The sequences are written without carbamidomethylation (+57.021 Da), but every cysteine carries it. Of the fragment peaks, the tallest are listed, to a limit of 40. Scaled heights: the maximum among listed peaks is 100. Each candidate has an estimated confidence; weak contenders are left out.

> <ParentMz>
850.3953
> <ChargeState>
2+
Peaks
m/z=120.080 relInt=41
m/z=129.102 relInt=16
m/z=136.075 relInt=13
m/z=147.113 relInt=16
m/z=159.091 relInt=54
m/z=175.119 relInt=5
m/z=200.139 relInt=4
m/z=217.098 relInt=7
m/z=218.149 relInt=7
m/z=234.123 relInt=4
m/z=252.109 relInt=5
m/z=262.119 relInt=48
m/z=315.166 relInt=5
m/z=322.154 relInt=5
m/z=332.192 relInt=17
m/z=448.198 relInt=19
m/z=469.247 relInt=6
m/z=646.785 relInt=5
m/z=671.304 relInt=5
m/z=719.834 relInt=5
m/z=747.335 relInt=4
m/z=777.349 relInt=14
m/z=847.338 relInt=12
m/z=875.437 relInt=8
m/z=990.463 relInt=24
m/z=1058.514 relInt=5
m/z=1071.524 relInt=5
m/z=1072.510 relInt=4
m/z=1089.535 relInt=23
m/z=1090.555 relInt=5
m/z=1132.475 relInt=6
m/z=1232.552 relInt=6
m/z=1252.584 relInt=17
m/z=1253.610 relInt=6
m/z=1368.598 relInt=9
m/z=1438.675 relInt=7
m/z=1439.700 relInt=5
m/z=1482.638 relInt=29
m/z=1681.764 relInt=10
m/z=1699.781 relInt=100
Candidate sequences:
* FNWYVDGVEVHNAK and a sodium ion in place of a proton (+21.982 Da), position not fixed by the fragments (0.90)
Neutral mass: 1698.776 Da
Explained peaks: {"120.08": "immonium F", "129.10": "y1-18", "136.08": "immonium Y", "147.11": "y1", "159.09": "immonium W", "200.14": "y2-18", "218.15": "y2", "234.12": "a2", "252.11": "internal HN", "262.12": "b2", "315.17": "y3-17", "332.19": "y3", "448.20": "b3", "469.25": "y4", "719.83": "y12(2+)", "777.35": "b13(2+)", "875.44": "y8", "990.46": "y9", "1071.52": "y10-18", "1072.51": "y10-17", "1089.54": "y10", "1132.48": "b9", "1252.58": "y11", "1368.60": "b11", "1438.68": "y12", "1482.64": "b12", "1699.78": "p"}

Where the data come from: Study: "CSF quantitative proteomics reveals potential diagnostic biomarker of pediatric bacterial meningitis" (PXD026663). The sample under study is from Homo sapiens. Sample details: material: cerebrospinal fluid. The proteins had been digested by trypsin. Spectra from Q Exactive. Note that fragments of known charge are reported as if singly charged.